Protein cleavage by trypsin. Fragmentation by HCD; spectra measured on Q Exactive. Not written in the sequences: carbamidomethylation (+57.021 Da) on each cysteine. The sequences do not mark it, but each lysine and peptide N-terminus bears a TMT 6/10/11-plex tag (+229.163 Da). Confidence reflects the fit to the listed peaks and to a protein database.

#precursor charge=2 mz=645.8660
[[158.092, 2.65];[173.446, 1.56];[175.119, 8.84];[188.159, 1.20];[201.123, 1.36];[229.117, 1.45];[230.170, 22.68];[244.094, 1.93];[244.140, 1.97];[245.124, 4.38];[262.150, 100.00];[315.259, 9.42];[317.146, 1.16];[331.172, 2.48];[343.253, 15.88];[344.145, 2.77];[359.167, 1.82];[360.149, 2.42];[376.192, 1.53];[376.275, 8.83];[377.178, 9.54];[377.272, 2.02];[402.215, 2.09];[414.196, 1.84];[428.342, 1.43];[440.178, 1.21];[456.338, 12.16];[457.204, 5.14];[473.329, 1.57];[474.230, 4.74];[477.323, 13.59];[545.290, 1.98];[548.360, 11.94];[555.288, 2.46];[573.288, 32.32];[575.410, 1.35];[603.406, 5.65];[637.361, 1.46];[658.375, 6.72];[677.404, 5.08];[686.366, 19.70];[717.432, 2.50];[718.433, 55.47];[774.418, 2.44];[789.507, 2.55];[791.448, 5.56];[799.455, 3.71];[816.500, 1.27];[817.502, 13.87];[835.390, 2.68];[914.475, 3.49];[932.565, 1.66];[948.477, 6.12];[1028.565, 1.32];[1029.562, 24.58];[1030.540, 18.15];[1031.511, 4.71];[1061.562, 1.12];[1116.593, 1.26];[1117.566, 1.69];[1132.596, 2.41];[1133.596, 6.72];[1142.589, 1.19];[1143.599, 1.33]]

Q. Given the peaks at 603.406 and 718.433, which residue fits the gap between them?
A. It works out to 115.027, which fits aspartate (D) (residue mass 115.027).

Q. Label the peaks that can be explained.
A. y1 at 175.119 | y2 at 262.150 | y3 at 377.178 | y4 at 474.230 | y7 at 835.390 | y8 at 948.477 | b1 at 343.253 | b2 at 456.338 | b3 at 603.406 | b4 at 718.433 | b5 at 817.502 | y1-17 at 158.092 | y2-18 at 244.140 | y2-17 at 245.124 | y3-18 at 359.167 | y3-17 at 360.149 | y4-17 at 457.204 | y5-18 at 555.288 | a1 at 315.259 | a2 at 428.342 | a3 at 575.410 | a5 at 789.507 | tag ion at 230.170

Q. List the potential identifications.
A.
1. ILFDVPN(+0.98)SR, almost certain

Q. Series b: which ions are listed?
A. b1, b2, b3, b4 and b5.